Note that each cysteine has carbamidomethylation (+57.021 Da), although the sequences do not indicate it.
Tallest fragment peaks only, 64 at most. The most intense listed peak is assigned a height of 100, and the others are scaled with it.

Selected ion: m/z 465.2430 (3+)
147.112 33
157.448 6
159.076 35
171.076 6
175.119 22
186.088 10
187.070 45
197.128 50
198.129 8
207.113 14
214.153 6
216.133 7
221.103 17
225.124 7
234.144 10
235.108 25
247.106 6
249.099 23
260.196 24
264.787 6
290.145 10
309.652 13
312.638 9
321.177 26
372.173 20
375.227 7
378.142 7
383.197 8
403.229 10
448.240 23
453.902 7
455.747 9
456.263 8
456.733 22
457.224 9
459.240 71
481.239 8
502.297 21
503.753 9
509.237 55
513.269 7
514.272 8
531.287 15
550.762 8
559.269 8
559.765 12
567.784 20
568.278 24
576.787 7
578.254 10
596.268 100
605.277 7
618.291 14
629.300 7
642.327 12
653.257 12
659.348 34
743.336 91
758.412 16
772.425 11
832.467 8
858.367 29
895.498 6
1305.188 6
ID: QLQEHVQQLDR
Estimated confidence: 99%
Theoretical neutral mass: 1392.7110 Da; Share of listed intensity explained: 25%; Bonds covered: 8 of 10; Residues whose order the peaks leave open: Q1-L2, Q3-E4
Annotated peaks: 175.119 -> y1, 290.145 -> y2, 403.229 -> y3, 531.287 -> y4, 659.348 -> y5, 758.412 -> y6, 448.240 -> y7^2, 576.787 -> y9^2, 503.753 -> y8-18^2, 567.784 -> y9-18^2, 568.278 -> y9-17^2, 225.124 -> b2-17, 481.239 -> b4-18, 309.652 -> b5-18^2, 214.153 -> a2, 459.240 -> p-18^3
Likely interfering peptide: ADFSGMSSK, 2+, precursor 465.20. Ions: 147.112 -> y1, 187.070 -> b2, 234.144 -> y2, 321.177 -> y3, 509.237 -> y5, 596.268 -> y6, 743.336 -> y7, 858.367 -> y8

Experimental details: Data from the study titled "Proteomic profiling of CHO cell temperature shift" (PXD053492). Material from Cricetulus griseus was analysed. The proteins underwent trypsin digestion. Tandem mass spectra were obtained on Orbitrap Eclipse by means of HCD fragmentation.